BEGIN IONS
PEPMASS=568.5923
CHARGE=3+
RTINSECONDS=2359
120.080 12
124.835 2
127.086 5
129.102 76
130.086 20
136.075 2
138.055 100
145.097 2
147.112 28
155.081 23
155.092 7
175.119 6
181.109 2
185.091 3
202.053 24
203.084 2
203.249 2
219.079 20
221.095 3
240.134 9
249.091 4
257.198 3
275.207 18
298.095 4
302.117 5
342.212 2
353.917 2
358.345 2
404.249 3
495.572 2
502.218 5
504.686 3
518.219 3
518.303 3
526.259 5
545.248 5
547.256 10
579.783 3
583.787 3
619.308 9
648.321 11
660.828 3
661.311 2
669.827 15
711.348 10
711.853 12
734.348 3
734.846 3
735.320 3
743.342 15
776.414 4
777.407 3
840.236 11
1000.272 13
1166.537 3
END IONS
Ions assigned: 147.112: y(1) +K, 275.207: y(2) +K, 404.249: y(3) +E, 648.321: y(5) +DE, 776.414: y(6) +K, 583.787: y(9)++ +NFE, 619.308: y(10)++ +A, 669.827: y(11)++ +T, 743.342: y(12)++ +M(ox), 219.079: b(2) +AM(ox), 129.102: y(1)-H2O, 130.086: y(1)-NH3, 257.198: y(2)-H2O, 660.828: y(11)-H2O++, 661.311: y(11)-NH3++, 711.348: y(12)-CH4SO++, 734.348: y(12)-H2O++, 155.081: b(2)-CH4SO, 302.117: b(3)-CH4SO, 547.256: prec-CH4SO+++, 120.080: imm. F, 711.853: y(12)-CH4SO++ isotope, 734.846: y(12)-H2O++ isotope
Ranking:
#1 AM(ox)M(ox)TANFEKDEEKK (99%)
Modified residues: oxidation on M2 and oxidation on M3
Precursor mass error: +0.5 ppm
Explained intensity: 56%
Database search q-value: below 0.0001
Order not shown by the fragments: A1-M2, N6-E8, D10-E11

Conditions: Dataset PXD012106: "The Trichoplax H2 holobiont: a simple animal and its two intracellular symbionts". Source species: Trichoplax sp. H2. Sample conditions: material: whole animals. Cleavage enzyme: trypsin. Run on Q Exactive, fragmented with HCD.